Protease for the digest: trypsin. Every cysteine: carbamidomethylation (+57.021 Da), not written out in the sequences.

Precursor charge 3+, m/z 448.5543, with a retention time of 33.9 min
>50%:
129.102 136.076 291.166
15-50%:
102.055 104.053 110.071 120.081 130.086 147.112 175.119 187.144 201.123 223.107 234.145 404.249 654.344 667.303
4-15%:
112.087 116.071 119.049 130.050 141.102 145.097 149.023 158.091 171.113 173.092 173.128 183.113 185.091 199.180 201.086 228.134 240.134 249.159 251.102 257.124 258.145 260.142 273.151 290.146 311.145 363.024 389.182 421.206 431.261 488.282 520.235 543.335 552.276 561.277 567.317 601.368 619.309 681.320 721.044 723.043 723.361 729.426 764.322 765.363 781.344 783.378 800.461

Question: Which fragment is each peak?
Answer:
y1: 147.112
y2: 234.145
y3: 291.166
y4: 404.249
y5: 567.317
y6: 654.344
y7: 783.378
b2: 260.142
b3: 389.182
y1-H2O: 129.102
y1-NH3: 130.086
y3-H2O: 273.151
internal LGS-H2O: 240.134
internal LGS: 258.145
internal SYLG: 421.206
Imm-E: 102.055
Imm-M: 104.053
Imm-Y: 136.076

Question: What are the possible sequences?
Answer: MKETAESYLGSK
Estimated confidence: 99%

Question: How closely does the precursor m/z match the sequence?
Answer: We calculate m/z 448.5552, so the error is -2.1 ppm.

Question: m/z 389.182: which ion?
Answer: Assignment for m/z 389.182: b3, i.e. the first 3 residues (MKE), charge 1+.

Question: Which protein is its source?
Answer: Putative heat shock protein 70 (Hsp70) (A0A3Q0KK62), residues 151 to 162.

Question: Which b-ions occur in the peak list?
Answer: b2 and b3.